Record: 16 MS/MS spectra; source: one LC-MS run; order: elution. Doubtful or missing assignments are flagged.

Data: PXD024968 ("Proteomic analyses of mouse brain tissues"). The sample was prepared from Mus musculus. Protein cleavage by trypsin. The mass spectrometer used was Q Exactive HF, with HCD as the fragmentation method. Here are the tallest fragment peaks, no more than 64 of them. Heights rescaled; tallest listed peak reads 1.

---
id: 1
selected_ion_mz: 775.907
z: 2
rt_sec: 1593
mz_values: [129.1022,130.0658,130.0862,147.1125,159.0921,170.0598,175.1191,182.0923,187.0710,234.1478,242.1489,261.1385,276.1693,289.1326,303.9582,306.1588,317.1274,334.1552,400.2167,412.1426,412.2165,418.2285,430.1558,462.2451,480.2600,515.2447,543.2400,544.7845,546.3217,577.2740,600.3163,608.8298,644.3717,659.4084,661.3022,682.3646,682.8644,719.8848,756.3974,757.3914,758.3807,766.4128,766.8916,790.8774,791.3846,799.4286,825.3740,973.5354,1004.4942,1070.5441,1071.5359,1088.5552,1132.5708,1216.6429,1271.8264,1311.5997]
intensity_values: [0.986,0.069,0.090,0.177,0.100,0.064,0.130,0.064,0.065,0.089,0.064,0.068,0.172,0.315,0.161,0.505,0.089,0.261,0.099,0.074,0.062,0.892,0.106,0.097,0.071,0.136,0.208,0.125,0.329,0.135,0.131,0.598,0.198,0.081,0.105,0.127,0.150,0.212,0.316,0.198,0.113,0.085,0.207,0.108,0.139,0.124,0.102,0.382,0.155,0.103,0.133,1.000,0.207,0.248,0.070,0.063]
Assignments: y1 +K = 147.1125, y2 +S = 234.1478, y4 +PS = 418.2285, y5 +K = 546.3217, y6 +I = 659.4084, y9 +GQE = 973.5354, y10 +N(+0.98) = 1088.5552, y10++ = 544.7845, y11 +K = 1216.6429, y11++ = 608.8298, y12++ +F = 682.3646, b2 +WF = 334.1552, b3 +K = 462.2451, b4 +N(+0.98) = 577.2740, b8 = 1004.4942, b9 +K = 1132.5708, y1-H2O = 129.1022, y1-NH3 = 130.0862, y4-H2O = 400.2167, y10-H2O = 1070.5441, y10-NH3 = 1071.5359, y11-NH3++ = 600.3163, a2 = 306.1588, p-H2O++ = 766.4128, p-NH3++ = 766.8916, internal-FK = 276.1693, internal-N(+0.98)GQE = 430.1558, imm(W) = 159.0921, y12++ isotope = 682.8644
Candidate sequences: {"WFKN(+0.98)GQEIKPSSK at M+1": "very likely"}

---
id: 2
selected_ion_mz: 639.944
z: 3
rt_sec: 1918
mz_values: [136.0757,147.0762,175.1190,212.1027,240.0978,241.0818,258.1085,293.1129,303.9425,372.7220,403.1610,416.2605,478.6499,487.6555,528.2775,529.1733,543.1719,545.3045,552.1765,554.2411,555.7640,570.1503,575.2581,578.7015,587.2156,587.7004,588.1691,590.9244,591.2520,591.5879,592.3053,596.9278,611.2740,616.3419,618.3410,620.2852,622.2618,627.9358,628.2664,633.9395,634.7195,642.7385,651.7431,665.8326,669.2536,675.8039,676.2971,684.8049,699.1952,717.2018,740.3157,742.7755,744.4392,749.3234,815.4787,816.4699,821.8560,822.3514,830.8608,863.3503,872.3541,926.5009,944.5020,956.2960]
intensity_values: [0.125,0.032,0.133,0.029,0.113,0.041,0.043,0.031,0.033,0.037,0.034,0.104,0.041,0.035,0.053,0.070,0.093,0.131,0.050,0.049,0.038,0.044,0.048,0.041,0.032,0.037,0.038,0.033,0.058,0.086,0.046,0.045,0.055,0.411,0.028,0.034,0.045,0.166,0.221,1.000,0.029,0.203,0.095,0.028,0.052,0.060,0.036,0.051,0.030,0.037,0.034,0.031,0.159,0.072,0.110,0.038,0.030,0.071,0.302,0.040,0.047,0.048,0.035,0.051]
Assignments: y1 +R = 175.1190, y3 +LQ = 416.2605, y4 +E = 545.3045, y5 +A = 616.3419, y6 +K = 744.4392, y6++ = 372.7220, y7 +A = 815.4787, y11++ = 665.8326, y12++ +E(+37.95) = 749.3234, y13++ +Y = 830.8608, y13+++ = 554.2411, y14+++ +Q = 596.9278, b2 +EQ = 258.1085, b5 +YE(+37.95)E = 717.2018, b10++ = 651.7431, b14++ = 872.3541, y4-NH3 = 528.2775, y8-H2O = 926.5009, y10-H2O++ = 592.3053, y12-H2O++ = 740.3157, y13-H2O++ = 821.8560, y13-NH3++ = 822.3514, b2-H2O = 240.0978, b2-NH3 = 241.0818, b3-H2O = 403.1610, b4-H2O = 570.1503, b5-H2O = 699.1952, b7-H2O = 956.2960, b10-H2O++ = 642.7385, b12-H2O++ = 742.7755, b14-H2O++ = 863.3503, p-H2O+++ = 633.9395, imm(Y) = 136.0757
Candidate sequences: {"EQYEEEQEAKAELQR + a calcium ion in place of two protons (+37.947 Da) (site open)": "very likely"}

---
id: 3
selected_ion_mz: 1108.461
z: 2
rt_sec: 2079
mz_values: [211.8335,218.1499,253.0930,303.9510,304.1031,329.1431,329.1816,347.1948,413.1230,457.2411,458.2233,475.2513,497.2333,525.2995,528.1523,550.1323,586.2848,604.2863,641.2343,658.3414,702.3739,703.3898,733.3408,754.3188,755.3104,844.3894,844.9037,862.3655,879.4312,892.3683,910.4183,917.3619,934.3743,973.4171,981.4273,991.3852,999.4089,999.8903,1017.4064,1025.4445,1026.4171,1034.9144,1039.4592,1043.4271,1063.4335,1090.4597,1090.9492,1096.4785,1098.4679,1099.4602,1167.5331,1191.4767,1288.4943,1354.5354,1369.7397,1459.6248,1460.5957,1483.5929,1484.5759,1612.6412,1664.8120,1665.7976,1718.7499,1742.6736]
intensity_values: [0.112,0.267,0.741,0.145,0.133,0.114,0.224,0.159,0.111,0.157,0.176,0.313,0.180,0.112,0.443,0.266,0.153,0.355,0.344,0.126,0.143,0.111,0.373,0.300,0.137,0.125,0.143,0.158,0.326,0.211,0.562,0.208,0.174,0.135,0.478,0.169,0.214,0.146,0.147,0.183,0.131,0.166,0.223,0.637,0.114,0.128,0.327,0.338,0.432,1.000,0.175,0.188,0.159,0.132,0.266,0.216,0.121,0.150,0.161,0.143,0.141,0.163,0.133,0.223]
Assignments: y2 +AK = 218.1499, y3 +E = 347.1948, y4 +Q = 475.2513, y5 +E = 604.2863, y6 +E = 733.3408, y7 +E = 862.3655, y8 +Y = 1025.4445, b2 +HD = 253.0930, b3 +C(+57.02) = 413.1230, b4 +D = 528.1523, b5 +L = 641.2343, b6 +L = 754.3188, b7 +R = 910.4183, b8 +E(+23.96) = 1063.4335, b9 +Q = 1191.4767, b10 +Y = 1354.5354, b11 +E = 1483.5929, b12 +E = 1612.6412, b15++ +EQE = 999.8903, y3-H2O = 329.1816, y4-H2O = 457.2411, y4-NH3 = 458.2233, y5-H2O = 586.2848, y10-H2O = 1288.4943, y15-H2O++ = 973.4171, b15-NH3++ = 991.3852, b16-H2O++ = 1026.4171, p-H2O++ = 1099.4602, internal-QEA = 329.1431
Candidate sequences: {"HDC(+57.02)DLLREQYEEEQEAK with an aluminium ion in place of three protons (+23.958 Da) (unlocalised)": "very likely"}

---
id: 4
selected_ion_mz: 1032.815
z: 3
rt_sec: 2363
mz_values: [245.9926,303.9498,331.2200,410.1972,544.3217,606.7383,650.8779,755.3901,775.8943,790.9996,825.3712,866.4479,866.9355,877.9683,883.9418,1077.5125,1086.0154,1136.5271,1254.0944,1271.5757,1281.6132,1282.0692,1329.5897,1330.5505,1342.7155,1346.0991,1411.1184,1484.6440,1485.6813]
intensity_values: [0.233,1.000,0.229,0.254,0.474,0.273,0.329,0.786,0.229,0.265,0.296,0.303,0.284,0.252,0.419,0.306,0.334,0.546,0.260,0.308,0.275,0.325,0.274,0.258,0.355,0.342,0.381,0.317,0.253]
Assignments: y5 = 544.3217, y15++ = 755.3901, y17++ +QE = 883.9418, y21++ = 1086.0154, y22++ +T = 1136.5271, y25++ +GSF = 1282.0692, y27++ +EE = 1411.1184, y28++ +F = 1484.6440, b7 = 825.3712, b12 = 1330.5505
Candidate sequences: {"KFEEGSFTN(+0.98)SSDQEPEGLRPSGGDVQAAR": "likely"}

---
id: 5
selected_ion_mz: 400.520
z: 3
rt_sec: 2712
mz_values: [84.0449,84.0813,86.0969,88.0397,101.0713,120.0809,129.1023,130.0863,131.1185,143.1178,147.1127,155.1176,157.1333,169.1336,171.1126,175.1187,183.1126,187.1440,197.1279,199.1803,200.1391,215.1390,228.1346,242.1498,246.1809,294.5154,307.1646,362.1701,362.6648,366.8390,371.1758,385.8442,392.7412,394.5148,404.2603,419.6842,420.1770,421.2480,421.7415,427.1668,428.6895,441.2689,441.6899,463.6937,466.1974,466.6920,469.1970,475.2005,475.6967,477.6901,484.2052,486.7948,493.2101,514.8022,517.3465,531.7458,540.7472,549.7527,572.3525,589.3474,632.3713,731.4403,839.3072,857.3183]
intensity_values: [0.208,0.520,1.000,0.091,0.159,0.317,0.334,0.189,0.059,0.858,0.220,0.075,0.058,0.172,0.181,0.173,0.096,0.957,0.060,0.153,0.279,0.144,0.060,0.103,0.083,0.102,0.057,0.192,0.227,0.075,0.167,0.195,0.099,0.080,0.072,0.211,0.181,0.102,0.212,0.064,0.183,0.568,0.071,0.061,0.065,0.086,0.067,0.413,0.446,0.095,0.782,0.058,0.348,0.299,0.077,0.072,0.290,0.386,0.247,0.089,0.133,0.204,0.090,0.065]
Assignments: y1 +K = 147.1127, y2 +V = 246.1809, y7++ = 428.6895, y8++ +E = 493.2101, y9++ +L = 549.7527, y9+++ = 366.8390, b2 +TL = 215.1390, y1-H2O = 129.1023, y1-NH3 = 130.0863, y7-H2O++ = 419.6842, y7-NH3++ = 420.1770, y8-H2O++ = 484.2052, y9-H2O++ = 540.7472, b2-H2O = 197.1279, a2 = 187.1440, p-H2O+++ = 394.5148, imm(E-H2O) = 84.0449, imm(K-NH3) = 84.0813, imm(L/I) = 86.0969, imm(Q) = 101.0713
Candidate sequences: {"TLEDQLSEVK with a calcium ion in place of two protons (+37.947 Da) (unlocalised)": "very likely"}

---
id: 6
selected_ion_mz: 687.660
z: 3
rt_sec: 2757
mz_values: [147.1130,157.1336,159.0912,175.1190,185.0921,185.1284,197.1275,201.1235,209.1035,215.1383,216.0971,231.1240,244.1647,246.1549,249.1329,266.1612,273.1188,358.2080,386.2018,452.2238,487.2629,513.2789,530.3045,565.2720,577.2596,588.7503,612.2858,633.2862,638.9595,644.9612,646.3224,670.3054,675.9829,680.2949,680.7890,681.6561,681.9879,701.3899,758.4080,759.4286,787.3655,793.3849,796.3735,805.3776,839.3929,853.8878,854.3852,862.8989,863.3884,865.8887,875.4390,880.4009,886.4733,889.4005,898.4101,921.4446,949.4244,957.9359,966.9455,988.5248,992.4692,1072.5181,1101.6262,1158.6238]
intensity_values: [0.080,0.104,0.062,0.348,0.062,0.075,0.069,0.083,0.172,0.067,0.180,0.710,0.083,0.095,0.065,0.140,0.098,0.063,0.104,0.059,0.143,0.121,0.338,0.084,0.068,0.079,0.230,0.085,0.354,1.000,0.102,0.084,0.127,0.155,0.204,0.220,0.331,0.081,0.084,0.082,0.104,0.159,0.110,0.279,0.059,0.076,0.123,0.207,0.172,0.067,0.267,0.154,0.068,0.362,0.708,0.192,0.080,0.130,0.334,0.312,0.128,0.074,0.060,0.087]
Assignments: y1 +R = 175.1190, y4 +NLQ = 530.3045, y6 +ID = 758.4080, y7 +Q = 886.4733, y10++ +LGE(+37.95) = 612.2858, y14++ = 805.3776, y15++ +D = 862.8989, y16++ +A = 898.4101, y17++ +H = 966.9455, y17+++ = 644.9612, b2 +KH = 266.1612, b4 +AD = 452.2238, y4-NH3 = 513.2789, y14-H2O++ = 796.3735, y15-H2O++ = 853.8878, y15-NH3++ = 854.3852, y16-H2O++ = 889.4005, y17-H2O++ = 957.9359, b2-NH3 = 249.1329, p-H2O+++ = 681.6561, p-NH3+++ = 681.9879
Candidate sequences: {"KHADSVAELGEQIDNLQR plus a calcium ion in place of two protons (+37.947 Da), site not determined": "very likely"}

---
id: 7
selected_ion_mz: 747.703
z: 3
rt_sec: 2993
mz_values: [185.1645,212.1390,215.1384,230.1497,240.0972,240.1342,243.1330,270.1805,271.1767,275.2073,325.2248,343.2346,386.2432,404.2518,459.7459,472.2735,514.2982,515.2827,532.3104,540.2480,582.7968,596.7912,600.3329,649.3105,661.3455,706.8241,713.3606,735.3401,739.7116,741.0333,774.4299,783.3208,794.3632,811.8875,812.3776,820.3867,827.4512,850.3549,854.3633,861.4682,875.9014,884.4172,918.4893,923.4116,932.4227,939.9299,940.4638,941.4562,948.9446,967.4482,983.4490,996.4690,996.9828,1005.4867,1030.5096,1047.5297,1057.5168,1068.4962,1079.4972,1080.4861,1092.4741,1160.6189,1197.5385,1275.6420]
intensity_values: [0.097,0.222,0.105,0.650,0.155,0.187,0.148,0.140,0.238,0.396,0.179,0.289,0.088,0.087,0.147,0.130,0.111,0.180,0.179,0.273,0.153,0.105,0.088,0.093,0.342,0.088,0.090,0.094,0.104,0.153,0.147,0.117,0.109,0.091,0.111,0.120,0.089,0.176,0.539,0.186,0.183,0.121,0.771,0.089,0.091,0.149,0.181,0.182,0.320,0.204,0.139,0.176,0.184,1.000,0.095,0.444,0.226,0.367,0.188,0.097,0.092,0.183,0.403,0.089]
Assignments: y2 +KK = 275.2073, y3 +E = 404.2518, y4 +Q = 532.3104, y5 +E = 661.3455, y6 +L = 774.4299, y7 +S = 861.4682, y8 +G = 918.4893, y8++ = 459.7459, y9 +E = 1047.5297, y10 +L = 1160.6189, y11 +D = 1275.6420, b2 +TK = 230.1497, b3 +L = 343.2346, b4 +E = 472.2735, b5 +Q = 600.3329, b7 +QV = 827.4512, y3-H2O = 386.2432, y4-H2O = 514.2982, y4-NH3 = 515.2827, y9-NH3 = 1030.5096, y14-H2O++ = 812.3776, b2-H2O = 212.1390, b3-H2O = 325.2248, internal-LE-CO = 215.1384, internal-LE = 243.1330
Candidate sequences: {"TKLEQQVDDLEGSLEQEKK with an aluminium ion in place of three protons (+23.958 Da) (unlocalised)": "very likely"}

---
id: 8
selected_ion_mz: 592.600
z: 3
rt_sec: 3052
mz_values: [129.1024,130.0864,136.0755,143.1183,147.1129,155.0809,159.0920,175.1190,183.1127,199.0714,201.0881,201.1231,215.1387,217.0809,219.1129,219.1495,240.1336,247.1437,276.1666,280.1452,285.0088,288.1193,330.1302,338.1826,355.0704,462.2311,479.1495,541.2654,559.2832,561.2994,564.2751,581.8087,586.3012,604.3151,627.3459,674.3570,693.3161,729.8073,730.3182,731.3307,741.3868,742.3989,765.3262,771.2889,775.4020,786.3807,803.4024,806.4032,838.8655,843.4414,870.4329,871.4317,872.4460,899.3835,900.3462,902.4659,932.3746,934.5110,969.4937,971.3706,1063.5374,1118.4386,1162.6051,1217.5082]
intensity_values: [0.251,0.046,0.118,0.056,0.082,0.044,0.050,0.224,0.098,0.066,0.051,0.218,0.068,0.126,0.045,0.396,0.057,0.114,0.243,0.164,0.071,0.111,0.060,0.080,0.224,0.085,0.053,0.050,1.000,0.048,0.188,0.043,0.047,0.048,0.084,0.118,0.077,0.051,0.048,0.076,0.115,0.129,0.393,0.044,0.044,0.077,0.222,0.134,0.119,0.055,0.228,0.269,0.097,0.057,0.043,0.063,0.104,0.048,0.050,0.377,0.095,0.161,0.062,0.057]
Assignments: y1 +R = 175.1190, y2 +T = 276.1666, y4 +GE = 462.2311, y5 +P = 559.2832, y5++ = 280.1452, y7 +GD = 731.3307, y13++ = 729.8073, y14++ +A = 765.3262, y15++ +F = 838.8655, b2 +VF = 247.1437, b8 = 932.3746, b11 +IGD = 1217.5082, a2 = 219.1495, internal-GET = 288.1193, imm(Y) = 136.0755
Candidate sequences: {"VFAENEYGIGDPGETR + a sodium ion in place of a proton (+21.982 Da) (site open)": "very likely"}

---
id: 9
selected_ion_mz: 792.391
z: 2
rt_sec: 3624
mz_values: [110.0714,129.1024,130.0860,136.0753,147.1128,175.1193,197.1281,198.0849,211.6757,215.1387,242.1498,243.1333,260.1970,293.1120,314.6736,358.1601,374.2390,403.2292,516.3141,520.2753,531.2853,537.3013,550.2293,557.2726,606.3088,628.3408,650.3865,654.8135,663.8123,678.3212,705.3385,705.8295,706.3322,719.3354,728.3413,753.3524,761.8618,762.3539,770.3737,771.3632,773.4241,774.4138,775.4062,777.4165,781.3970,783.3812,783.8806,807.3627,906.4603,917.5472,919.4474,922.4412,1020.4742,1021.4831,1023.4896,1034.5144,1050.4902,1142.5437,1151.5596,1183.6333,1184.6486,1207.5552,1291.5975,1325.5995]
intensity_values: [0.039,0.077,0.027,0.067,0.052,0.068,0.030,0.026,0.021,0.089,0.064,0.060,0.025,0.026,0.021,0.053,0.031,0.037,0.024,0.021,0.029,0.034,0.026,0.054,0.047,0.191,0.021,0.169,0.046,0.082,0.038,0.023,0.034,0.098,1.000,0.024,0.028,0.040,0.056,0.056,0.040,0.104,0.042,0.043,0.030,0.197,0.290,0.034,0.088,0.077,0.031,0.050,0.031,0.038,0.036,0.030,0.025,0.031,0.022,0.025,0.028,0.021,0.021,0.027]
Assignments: y1 +K = 147.1128, y5 = 678.3212, y6 +E = 807.3627, b3 +AGL = 242.1498, b8 = 777.4165, b9 +E = 906.4603, b12++ +MRD = 654.8135, b13++ +E = 719.3354, y1-H2O = 129.1024, y1-NH3 = 130.0860, y11-NH3 = 1325.5995, b12-NH3 = 1291.5975, p-H2O++ = 783.3812, p-NH3++ = 783.8806
Candidate sequences: {"AGLLGTLEEMRDEK + a sodium ion in place of a proton (+21.982 Da) (site open)": "toss-up"}

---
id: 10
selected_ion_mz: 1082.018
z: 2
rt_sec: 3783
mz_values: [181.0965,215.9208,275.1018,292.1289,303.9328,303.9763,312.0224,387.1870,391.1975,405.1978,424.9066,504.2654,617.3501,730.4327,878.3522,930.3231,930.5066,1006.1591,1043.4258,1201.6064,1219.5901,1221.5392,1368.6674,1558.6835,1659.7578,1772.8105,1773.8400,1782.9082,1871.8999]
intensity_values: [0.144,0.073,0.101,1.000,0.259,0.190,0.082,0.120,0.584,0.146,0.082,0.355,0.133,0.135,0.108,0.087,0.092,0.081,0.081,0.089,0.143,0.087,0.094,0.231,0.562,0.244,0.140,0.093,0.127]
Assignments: y3 +EEK = 405.1978, y4 +V = 504.2654, y5 +I = 617.3501, y6 +L = 730.4327, y8 +AE = 930.5066, y10 +C(+57.02)E = 1219.5901, y14 = 1558.6835, y17 +VIT = 1871.8999, b2 +YQ = 292.1289, b3 +V = 391.1975, b15 = 1659.7578, y3-H2O = 387.1870, b2-NH3 = 275.1018
Candidate sequences: {"YQVITN(-17.03)GGQC(+57.02)EAELIVEEK": "toss-up", "YQVITNGGQ(-17.03)C(+57.02)EAELIVEEK": "long shot"}
The site of the modification is ambiguous.

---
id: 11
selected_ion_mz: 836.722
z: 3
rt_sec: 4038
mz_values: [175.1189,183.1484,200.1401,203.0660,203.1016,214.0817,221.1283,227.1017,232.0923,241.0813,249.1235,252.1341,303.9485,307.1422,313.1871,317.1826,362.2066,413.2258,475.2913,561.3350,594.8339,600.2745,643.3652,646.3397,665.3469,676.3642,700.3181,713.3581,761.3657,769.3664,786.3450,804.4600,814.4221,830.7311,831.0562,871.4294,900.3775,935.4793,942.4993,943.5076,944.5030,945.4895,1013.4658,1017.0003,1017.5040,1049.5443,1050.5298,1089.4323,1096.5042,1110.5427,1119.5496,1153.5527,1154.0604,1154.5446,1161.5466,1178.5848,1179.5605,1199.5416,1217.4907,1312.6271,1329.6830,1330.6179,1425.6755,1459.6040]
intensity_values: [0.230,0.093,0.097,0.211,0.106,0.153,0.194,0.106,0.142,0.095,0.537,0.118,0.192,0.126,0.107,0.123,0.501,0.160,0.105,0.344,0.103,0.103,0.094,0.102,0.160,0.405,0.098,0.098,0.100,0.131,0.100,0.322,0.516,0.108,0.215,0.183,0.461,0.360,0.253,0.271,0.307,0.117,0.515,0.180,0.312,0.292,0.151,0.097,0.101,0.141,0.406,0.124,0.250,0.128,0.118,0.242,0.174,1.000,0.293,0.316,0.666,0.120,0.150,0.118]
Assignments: y1 +R = 175.1189, y5 = 561.3350, y6 +D = 676.3642, y7 +K = 804.4600, y9 +NM = 1049.5443, y10 +E = 1178.5848, y11++ +I = 646.3397, y17++ = 1017.0003, y20++ +SGE = 1153.5527, y20+++ = 769.3664, b2 +SD = 203.0660, b10 = 1089.4323, b11 +Q = 1217.4907, b13 +IE = 1459.6040, y10-NH3 = 1161.5466, p-NH3+++ = 831.0562, y17++ isotope = 1017.5040, y20++ isotope = 1154.0604
Candidate sequences: {"SDSGEYELSVQIENMKDTATIR with a sodium ion in place of a proton (+21.982 Da); the site is not settled": "very likely"}

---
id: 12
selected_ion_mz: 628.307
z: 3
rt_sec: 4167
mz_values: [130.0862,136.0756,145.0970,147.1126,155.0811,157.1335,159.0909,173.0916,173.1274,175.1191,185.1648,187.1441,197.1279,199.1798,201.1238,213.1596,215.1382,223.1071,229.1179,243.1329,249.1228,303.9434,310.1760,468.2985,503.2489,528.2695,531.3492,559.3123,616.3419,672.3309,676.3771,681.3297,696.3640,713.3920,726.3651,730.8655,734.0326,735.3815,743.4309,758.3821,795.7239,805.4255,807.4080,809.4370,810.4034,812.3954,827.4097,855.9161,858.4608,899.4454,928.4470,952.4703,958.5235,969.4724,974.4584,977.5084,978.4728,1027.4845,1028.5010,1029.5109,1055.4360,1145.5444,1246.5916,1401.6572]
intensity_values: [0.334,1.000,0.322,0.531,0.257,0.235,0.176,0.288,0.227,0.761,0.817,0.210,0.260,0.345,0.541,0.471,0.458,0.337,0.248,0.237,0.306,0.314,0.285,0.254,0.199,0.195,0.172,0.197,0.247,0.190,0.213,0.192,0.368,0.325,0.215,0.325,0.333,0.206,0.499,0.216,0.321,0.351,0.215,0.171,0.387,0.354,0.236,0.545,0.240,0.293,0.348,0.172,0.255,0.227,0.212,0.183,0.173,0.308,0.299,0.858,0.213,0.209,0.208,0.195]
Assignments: y1 +K = 147.1126, y2 +Y = 310.1760, y9 = 1145.5444, y10 +T = 1246.5916, y12++ +TI = 730.8655, y13++ +Y = 812.3954, y14++ +S = 855.9161, b2 +AT = 173.0916, y1-NH3 = 130.0862, b2-H2O = 155.0811, a2 = 145.0970, imm(Y) = 136.0756
Candidate sequences: {"ATSYTITSLIENQEYK with a sodium ion in place of a proton (+21.982 Da) (unlocalised)": "very likely"}

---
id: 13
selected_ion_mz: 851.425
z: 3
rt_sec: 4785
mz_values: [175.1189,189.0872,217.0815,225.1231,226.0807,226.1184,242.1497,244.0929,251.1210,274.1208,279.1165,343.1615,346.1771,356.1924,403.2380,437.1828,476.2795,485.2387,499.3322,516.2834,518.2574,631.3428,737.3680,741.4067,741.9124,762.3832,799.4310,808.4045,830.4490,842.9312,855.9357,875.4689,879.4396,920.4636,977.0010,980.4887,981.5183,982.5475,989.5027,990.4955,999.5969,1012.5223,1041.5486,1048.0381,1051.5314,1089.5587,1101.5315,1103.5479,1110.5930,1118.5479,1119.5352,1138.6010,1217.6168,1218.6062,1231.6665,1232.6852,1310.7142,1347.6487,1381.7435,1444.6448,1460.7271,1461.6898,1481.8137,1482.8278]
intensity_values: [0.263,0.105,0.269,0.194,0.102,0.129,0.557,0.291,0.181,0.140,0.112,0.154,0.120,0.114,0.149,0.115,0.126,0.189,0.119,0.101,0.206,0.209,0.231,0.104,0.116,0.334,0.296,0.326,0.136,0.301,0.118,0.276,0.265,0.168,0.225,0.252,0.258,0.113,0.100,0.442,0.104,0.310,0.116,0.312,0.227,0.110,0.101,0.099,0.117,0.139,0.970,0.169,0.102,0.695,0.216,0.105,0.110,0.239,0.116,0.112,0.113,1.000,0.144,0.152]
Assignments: y1 +R = 175.1189, y9 = 1110.5930, y11 +SL = 1310.7142, y12 +A = 1381.7435, y15++ +EAE = 855.9357, y16++ +E = 920.4636, y17++ +L = 977.0010, y18++ +A = 1012.5223, y19++ +A = 1048.0381, b2 +SE = 217.0815, y20-NH3++ = 1103.5479, a2 = 189.0872
Candidate sequences: {"SELQAALEEAEASLEHEEGKILR": "very likely"}

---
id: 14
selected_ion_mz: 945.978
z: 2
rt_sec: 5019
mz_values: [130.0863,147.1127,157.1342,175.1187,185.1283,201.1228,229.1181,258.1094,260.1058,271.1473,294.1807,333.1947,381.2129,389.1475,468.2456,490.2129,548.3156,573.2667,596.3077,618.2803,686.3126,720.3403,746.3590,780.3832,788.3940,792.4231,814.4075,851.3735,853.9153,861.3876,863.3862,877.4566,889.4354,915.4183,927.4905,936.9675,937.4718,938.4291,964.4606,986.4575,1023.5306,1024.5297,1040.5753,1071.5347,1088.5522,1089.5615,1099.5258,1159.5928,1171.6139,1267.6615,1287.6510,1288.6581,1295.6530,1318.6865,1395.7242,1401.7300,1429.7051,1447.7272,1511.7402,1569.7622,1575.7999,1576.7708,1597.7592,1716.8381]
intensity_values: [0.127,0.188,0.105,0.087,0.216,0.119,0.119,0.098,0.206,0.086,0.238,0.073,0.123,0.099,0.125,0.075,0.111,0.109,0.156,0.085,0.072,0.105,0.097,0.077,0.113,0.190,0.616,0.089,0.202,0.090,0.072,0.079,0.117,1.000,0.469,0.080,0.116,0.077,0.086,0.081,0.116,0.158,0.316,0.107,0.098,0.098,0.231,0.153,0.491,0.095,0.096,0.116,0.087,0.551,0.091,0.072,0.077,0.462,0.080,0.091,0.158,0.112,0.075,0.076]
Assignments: -
Candidate sequences: unassigned

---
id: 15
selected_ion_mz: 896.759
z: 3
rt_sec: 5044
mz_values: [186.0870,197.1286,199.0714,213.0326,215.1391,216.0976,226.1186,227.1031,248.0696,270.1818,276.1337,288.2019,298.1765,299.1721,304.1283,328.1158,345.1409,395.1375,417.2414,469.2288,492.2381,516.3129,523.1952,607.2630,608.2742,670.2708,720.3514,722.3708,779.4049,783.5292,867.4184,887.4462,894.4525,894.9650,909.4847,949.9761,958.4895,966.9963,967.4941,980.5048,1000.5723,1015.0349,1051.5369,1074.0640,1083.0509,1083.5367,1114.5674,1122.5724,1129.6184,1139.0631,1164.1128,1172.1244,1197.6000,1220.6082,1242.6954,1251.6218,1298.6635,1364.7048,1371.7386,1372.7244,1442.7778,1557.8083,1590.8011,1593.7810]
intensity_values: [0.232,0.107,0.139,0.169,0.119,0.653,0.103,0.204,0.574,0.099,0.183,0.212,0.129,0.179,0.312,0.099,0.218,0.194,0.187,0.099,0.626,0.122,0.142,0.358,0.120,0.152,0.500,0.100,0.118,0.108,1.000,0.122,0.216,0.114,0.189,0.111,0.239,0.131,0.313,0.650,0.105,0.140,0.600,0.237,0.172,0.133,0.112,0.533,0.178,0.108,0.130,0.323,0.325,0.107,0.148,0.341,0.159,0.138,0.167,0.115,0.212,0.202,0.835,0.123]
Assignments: y3 +WMR = 492.2381, y4 +D = 607.2630, y5 +L = 720.3514, y6 +F = 867.4184, y7 +L = 980.5048, y8 +A = 1051.5369, y9 +A = 1122.5724, y10 +E = 1251.6218, y11 +I = 1364.7048, y13 +PE = 1590.8011, y18++ = 1083.5367, b2 +SC(+57.02) = 248.0696, b3 +F = 395.1375, b4 +Q = 523.1952, b5 +F = 670.2708, y19-NH3++ = 1139.0631, internal-PE = 227.1031, internal-FQ = 276.1337, internal-PEIE = 469.2288
Candidate sequences: {"SC(+57.02)FQFAN(+0.98)NKPEIEAALFLDWMR": "long shot", "SC(+57.02)FQFANNKPEIEAALFLDWMR at M+1": "long shot", "SC(+57.02)FQFANN(+0.98)KPEIEAALFLDWMR": "long shot"}

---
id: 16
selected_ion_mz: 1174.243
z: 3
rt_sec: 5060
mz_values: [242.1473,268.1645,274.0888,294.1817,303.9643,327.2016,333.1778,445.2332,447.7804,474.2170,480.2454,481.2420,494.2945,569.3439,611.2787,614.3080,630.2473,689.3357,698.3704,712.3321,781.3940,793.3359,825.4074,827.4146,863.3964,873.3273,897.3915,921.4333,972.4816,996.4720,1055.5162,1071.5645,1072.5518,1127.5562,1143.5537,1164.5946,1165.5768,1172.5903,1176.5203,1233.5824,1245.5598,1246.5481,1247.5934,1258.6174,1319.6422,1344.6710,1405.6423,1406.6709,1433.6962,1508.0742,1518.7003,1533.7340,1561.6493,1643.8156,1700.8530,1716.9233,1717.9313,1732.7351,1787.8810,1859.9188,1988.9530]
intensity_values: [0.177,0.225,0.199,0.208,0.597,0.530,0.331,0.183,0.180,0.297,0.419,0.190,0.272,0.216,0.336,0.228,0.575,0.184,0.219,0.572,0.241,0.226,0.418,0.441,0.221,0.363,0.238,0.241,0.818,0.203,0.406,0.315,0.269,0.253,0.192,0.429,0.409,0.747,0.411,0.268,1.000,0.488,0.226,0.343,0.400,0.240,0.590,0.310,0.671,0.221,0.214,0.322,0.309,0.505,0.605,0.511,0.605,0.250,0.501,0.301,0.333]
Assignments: -
Candidate sequences: no confident match